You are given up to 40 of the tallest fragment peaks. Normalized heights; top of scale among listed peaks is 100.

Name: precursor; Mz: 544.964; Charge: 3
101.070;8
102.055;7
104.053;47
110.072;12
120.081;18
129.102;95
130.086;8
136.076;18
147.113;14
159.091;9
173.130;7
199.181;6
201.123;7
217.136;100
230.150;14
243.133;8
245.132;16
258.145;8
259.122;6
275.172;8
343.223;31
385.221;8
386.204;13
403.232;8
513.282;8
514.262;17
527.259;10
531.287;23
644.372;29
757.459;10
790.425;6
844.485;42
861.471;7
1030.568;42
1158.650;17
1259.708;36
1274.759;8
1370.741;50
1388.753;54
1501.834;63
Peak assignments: 147.113 y1, 275.172 y2, 403.232 y3, 531.287 y4, 644.372 y5, 757.459 y6, 844.485 y7, 1030.568 y8, 1259.708 y10, 1388.753 y11, 1501.834 y12, 245.132 b2, 129.102 y1-18, 130.086 y1-17, 258.145 y2-17, 385.221 y3-18, 386.204 y3-17, 513.282 y4-18, 514.262 y4-17, 1370.741 y11-18, 217.136 a2, 173.130 SL-28 internal, 201.123 SL internal, 230.150 TK internal, 243.133 LE internal, 101.070 imm. Q, 102.055 imm. E, 104.053 imm. M, 159.091 imm. W
Hits:
- MLETKWSLLQQQK - 0.99
Formula: C73H121N19O21S; Monoisotopic mass: 1631.8705 Da; Intensity explained: 85%; Protein match: Keratin, type II cytoskeletal 8 (Krt8, P11679); Position in protein: 124-136; Neutral mass: 1631.870 Da

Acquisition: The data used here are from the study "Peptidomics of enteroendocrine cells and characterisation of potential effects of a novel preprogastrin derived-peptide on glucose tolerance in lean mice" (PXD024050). The biological source of the sample is Mus musculus. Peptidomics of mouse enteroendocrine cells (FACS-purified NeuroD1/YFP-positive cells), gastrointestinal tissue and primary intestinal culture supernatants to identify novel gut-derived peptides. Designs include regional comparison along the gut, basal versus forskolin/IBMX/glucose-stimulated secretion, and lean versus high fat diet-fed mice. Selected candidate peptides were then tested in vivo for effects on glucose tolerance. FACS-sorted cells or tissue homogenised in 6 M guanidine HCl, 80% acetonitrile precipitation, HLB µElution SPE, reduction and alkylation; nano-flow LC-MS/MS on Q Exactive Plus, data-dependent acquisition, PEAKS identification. Cleavage enzyme: trypsin.